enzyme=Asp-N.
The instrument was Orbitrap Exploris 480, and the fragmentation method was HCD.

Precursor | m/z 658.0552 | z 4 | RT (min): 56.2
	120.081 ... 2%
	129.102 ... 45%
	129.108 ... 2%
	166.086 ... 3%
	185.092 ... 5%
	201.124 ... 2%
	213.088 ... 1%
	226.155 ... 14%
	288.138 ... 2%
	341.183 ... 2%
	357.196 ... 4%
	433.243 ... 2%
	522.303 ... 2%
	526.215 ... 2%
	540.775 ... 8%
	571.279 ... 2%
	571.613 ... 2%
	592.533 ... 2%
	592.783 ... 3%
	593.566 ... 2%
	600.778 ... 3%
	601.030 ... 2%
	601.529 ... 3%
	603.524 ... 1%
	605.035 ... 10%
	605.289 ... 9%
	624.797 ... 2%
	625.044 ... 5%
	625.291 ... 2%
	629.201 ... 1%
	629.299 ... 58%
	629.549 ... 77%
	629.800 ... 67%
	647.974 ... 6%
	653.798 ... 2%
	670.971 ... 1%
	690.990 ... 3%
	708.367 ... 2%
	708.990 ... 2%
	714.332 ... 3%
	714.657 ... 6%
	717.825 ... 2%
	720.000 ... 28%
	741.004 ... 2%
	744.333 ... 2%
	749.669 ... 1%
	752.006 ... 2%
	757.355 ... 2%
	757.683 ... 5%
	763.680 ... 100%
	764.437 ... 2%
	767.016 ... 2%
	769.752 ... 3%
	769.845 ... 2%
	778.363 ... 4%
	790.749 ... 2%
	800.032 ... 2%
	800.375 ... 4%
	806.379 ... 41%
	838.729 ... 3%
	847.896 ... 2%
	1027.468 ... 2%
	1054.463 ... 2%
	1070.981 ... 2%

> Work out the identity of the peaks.
y1 +F 166.086, y4 +RSL 522.303, y6 +AD 708.367, y9++ +SER 540.775, y12++ +SME 714.332, y13++ +Q 778.363, y14+++ +R 571.279, y16+++ +TE 647.974, y17+++ +E 690.990, y18+++ +S 720.000, y19+++ +M 763.680, y20+++ +K 806.379, y20++++ 605.035, y21+++ +P 838.729, y21++++ 629.299, b2 +DP 213.088, b3 +K 341.183, b18++ 1054.463, y13-NH3++ 769.845, y14-NH3++ 847.896, y17-NH3++ 1027.468, y18-NH3++ 1070.981, a2 185.092, p-NH3++++ 653.798, internal SL 201.124, internal PK 226.155, internal PKM 357.196, Imm-F 120.081, y14+++ isotope 571.613, y20++++ isotope 605.289, y21++++ isotope 629.549, y21++++ 2nd isotope 629.800

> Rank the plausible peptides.
DPKMSETERQSMESERADRSLF (confidence 99%)